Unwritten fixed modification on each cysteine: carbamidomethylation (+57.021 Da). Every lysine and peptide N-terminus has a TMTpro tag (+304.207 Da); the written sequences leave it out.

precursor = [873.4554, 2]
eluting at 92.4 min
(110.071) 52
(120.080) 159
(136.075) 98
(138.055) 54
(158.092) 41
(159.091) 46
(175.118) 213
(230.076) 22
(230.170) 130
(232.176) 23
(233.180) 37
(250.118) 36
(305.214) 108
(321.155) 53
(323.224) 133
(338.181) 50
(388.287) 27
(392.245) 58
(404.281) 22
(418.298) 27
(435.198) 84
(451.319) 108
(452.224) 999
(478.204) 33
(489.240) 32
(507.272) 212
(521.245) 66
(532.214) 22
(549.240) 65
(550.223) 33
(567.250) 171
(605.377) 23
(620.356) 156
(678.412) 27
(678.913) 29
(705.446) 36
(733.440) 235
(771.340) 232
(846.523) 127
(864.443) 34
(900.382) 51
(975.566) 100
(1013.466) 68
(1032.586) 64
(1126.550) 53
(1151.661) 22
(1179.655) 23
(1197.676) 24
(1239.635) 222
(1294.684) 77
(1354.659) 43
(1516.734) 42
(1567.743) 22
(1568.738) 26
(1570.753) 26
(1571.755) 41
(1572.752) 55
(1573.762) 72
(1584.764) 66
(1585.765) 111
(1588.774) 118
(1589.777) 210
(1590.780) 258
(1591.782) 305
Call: SDLLLEGFN(+0.98)NYR
Chance of being right: 0.99
Calculated mass: 1744.8957 Da; Explained intensity: 63%; Bonds covered: 11 of 11; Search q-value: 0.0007; From protein: Myosin-10 (MYH10, P35580); Location: 297-308; Organism: Homo sapiens
Peak labels: 120.080 [F immonium]; 136.075 [Y immonium]; 158.092 [y_1-NH3]; 175.118 [y_1]; 230.076 [N(+0.98)N internal]; 305.214 [tag ion]; 321.155 [y_2-NH3]; 338.181 [y_2]; 392.245 [b_1]; 435.198 [y_3-NH3]; 452.224 [y_3]; 507.272 [b_2]; 549.240 [y_4-H2O]; 550.223 [y_4-NH3]; 567.250 [y_4]; 620.356 [b_3]; 705.446 [a_4]; 733.440 [b_4]; 771.340 [y_6]; 846.523 [b_5]; 864.443 [precursor-H2O²⁺]; 900.382 [y_7]; 975.566 [b_6]; 1013.466 [y_8]; 1032.586 [b_7]; 1126.550 [y_9]; 1151.661 [a_8]; 1179.655 [b_8]; 1239.635 [y_10]; 1294.684 [b_9]; 1354.659 [y_11]

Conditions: The sample originates from Homo sapiens. Protein digestion was performed with trypsin. Fragmentation: HCD; instrument: Orbitrap Exploris 480.